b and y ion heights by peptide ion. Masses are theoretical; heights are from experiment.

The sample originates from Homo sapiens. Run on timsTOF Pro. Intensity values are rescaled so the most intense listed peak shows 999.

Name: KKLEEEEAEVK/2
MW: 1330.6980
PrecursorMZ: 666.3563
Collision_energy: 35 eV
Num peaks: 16
246.18 588 y2+
370.28 999 b3+
375.22 411 y3+
446.26 487 y4+
575.30 411 y5+
628.37 109 b5+
704.35 311 y6+
757.41 437 b6+
833.39 252 y7+
886.45 613 b7+
957.49 84 b8+
962.43 470 y8+
1075.52 445 y9+
1086.53 680 b9+
1185.60 109 b10+
1203.61 252 y10+

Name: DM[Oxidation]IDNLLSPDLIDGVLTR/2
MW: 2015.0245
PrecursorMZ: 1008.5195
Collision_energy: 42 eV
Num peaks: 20
263.07 395 b2+
276.17 597 y2+
376.15 171 b3+
389.25 164 y3+
488.32 440 y4+
491.18 395 b4+
545.34 336 y5+
605.22 358 b5+
660.37 328 y6+
718.31 932 b6+
773.45 224 y7+
831.39 82 b7+
886.54 75 y8+
918.42 291 b8+
1098.62 999 y10+
1185.65 373 y11+
1298.73 89 y12+
1356.67 380 b12+
1525.86 462 y14+
1627.79 82 b15+

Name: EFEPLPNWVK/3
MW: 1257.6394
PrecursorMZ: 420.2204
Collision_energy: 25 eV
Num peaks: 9
277.12 999 b2+
406.16 326 b3+
427.25 763 y7++
503.21 528 b4+
546.30 494 y4+
616.30 483 b5+
643.36 550 y5+
756.44 326 y6+
853.49 494 y7+

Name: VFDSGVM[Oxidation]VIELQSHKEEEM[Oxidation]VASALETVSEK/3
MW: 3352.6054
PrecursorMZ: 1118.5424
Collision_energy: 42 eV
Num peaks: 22
363.19 731 y3+
506.22 597 b5+
563.30 366 y5+
605.29 536 b6+
692.35 792 y6+
752.33 134 b7+
843.93 646 b15++
851.40 621 b8+
908.45 999 b16++
963.50 707 y9+
972.97 804 b17++
1010.48 779 y18++
1034.54 463 y10+
1111.01 134 b19++
1131.05 853 y20++
1160.55 950 b20++
1196.06 560 b21++
1301.65 755 y23++
1375.17 426 y24++
1409.68 914 y13+
1424.70 950 y25++
1496.73 585 y27++

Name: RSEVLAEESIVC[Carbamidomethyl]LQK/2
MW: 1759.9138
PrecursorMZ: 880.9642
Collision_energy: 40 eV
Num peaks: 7
373.18 678 b3+
388.26 999 y3+
472.25 820 b4+
548.29 892 y4+
656.37 446 b6+
785.42 892 b7+
914.46 892 b8+